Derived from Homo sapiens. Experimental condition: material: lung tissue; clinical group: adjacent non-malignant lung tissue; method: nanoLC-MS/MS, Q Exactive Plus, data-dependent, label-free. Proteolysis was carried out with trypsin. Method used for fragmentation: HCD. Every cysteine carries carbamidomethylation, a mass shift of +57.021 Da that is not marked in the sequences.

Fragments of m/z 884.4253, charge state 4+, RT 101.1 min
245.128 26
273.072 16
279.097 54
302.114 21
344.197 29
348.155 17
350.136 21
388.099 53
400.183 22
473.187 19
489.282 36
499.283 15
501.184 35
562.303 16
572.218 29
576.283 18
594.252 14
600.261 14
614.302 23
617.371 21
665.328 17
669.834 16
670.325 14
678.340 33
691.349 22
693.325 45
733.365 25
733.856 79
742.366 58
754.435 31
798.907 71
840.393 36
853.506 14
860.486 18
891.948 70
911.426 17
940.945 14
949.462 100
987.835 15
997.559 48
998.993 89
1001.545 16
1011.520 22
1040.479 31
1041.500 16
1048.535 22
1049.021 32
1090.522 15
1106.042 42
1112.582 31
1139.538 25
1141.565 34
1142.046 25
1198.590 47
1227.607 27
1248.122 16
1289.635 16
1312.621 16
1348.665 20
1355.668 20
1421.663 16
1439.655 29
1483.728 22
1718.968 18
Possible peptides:
1. YDAPFVFAEVNADVVDWIQQDDGSVHKSINR (99%)
Modifications: none; Formula: C158H232N42O51; Intensity explained: 77%; Bond coverage: 24 of 30; Protein's organism: Homo sapiens; Neutral mass: 3533.672 Da; Order not fixed by the main ion series: Y1-D2, P4-F5, G23-S24, S28-R31
Annotation:
245.128 26 "int(PF)"
273.072 16 "?"
279.097 54 "b2"
302.114 21 "int(DW)"
344.197 29 "int(PFV)"
348.155 17 "int(FAE)"
350.136 21 "b3"
388.099 53 "?"
400.183 22 "int(VNAD)"
473.187 19 "?"
489.282 36 "y4"
499.283 15 "y9²⁺"
501.184 35 "?"
562.303 16 "int(PFVFA)"
572.218 29 "?"
576.283 18 "?"
594.252 14 "b5"
600.261 14 "?"
614.302 23 "y11²⁺"
617.371 21 "y5"
665.328 17 "a6"
669.834 16 "y12-NH3²⁺"
670.325 14 "?"
678.340 33 "y12²⁺"
691.349 22 "int(PFVFAE)"
693.325 45 "b6"
733.365 25 "y13-H2O²⁺"
733.856 79 "y13-NH3²⁺"
742.366 58 "y13²⁺"
754.435 31 "y6"
798.907 71 "y14²⁺"
840.393 36 "b7"
853.506 14 "y7"
860.486 18 "?"
891.948 70 "y15²⁺"
911.426 17 "b8"
940.945 14 "y16-NH3²⁺"
949.462 100 "y16²⁺"
987.835 15 "?"
997.559 48 "y9"
998.993 89 "y17²⁺"
1001.545 16 "?"
1011.520 22 "?"
1040.479 31 "b9"
1041.500 16 "?"
1048.535 22 "y18²⁺"
1049.021 32 "?"
1090.522 15 "?"
1106.042 42 "y19²⁺"
1112.582 31 "y10"
1139.538 25 "b10"
1141.565 34 "y20²⁺"
1142.046 25 "?"
1198.590 47 "y21²⁺"
1227.607 27 "y11"
1248.122 16 "y22²⁺"
1289.635 16 "?"
1312.621 16 "y23²⁺"
1348.665 20 "?"
1355.668 20 "y12"
1421.663 16 "?"
1439.655 29 "b13"
1483.728 22 "y13"
1718.968 18 "?"